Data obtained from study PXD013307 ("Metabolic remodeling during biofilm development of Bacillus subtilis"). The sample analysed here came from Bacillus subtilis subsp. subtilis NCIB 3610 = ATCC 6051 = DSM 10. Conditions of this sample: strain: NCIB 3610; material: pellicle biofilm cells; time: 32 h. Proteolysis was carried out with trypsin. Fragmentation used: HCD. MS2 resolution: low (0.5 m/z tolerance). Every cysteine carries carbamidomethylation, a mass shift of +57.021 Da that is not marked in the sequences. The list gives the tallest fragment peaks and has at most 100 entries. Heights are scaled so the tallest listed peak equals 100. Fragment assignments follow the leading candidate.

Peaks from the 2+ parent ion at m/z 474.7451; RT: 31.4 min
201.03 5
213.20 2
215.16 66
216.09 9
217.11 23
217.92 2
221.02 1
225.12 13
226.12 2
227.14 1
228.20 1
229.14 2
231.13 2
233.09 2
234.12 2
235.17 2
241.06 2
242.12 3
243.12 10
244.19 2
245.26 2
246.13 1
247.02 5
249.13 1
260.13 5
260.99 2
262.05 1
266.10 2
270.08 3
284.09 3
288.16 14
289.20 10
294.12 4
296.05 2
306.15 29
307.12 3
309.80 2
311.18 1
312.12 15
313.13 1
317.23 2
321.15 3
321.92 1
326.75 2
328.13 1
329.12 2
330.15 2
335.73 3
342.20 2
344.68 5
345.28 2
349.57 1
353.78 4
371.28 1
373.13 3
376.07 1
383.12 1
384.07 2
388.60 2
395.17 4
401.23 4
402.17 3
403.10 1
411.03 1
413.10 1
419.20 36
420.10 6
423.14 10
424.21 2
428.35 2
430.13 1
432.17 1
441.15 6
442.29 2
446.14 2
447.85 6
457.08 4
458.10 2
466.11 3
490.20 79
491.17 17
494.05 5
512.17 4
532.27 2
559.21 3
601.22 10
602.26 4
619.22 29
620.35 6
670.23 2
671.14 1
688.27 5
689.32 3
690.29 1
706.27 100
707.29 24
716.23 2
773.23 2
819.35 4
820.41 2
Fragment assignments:
* 215.16 = a(2)
* 225.12 = b(2)-H2O
* 243.12 = b(2)
* 288.16 = y(2)-H2O
* 306.15 = y(2)
* 312.12 = b(3)-H2O
* 330.15 = b(3)
* 419.20 = y(3)
* 420.10 = y(3) 13C
* 441.15 = b(4)-H2O
* 442.29 = b(4)-H2O 13C
* 490.20 = y(4)
* 491.17 = y(4) 13C
* 512.17 = b(5)-H2O
* 601.22 = y(5)-H2O
* 619.22 = y(5)
* 620.35 = y(5) 13C
* 688.27 = y(6)-H2O
* 706.27 = y(6)
* 707.29 = y(6) 13C
* 819.35 = y(7)
* 820.41 = y(7) 13C
Likeliest peptide: ELSEALMR
Match probability: 0.99
Formula: C39H69N11O14S
Theoretical neutral mass: 947.4746 Da
Precursor mass error: +1.1 ppm
Explained intensity: 68%
Bond coverage: 6 of 7
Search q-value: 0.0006
Source protein: Stage 0 sporulation protein J (spo0J, P26497)
Protein positions: 98-105
Protein's organism: Bacillus subtilis
Precursor neutral mass: 947.476 Da
Order not shown by the fragments: M7-R8